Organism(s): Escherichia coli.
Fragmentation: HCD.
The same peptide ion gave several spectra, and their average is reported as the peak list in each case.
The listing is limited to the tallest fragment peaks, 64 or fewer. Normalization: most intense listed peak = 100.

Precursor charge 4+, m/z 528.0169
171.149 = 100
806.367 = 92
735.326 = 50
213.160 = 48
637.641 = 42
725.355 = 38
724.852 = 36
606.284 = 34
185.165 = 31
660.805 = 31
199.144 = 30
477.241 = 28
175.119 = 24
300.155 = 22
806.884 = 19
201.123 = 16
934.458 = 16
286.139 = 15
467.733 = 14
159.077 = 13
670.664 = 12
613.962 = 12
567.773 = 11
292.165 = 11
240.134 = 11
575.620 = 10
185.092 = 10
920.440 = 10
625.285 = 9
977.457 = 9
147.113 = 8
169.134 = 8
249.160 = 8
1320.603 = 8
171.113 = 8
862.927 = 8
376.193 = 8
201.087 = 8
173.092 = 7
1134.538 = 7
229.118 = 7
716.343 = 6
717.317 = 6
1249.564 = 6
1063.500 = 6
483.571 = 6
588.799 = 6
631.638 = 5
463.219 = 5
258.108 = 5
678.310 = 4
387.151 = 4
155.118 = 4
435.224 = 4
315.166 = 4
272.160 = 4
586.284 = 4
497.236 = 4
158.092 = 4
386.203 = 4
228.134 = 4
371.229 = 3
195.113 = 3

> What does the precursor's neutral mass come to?
2108.038 Da. Working: subtract the proton mass 1.00728 from the m/z, then multiply by 4.

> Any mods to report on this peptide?
Negative.

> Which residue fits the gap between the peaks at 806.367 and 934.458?
They sit 128.091 apart, and that matches lysine (K) (residue mass 128.095).

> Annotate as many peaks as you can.
y1	175.119
y3	376.193
y4	477.241
y5	606.284
y6	735.326
y7	806.367
y8	934.458
y8^2+	467.733
y9	1063.500
y10	1134.538
y10^2+	567.773
y11	1249.564
y11^2+	625.285
y12	1320.603
y12^2+	660.805
y13^2+	724.852
y13^3+	483.571
y15^2+	862.927
y15^3+	575.620
y16^2+	920.440
y16^3+	613.962
y17^3+	637.641
y18^3+	670.664
b2	199.144
y1-NH3	158.092
y6-H2O	717.317
y13-NH3^2+	716.343
a2	171.149
internal VA	171.113
internal AE-CO	173.092
internal AE	201.087
internal DL-CO	201.123
internal DL	229.118
internal ADA	258.108
internal VAD	286.139
internal YK	292.165
internal ADL	300.155
internal KAD	315.166
internal KADA	386.203
internal ADAE	387.151
internal ADLY	463.219
y13^2+ isotope	725.355

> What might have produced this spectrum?
VVADLYKADAEKAEETSNR (secure, 99%)

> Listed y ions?
y1, y3, y4, y5, y6, y7, y8, y9, y10, y11, y12, y13, y15, y16, y17 and y18.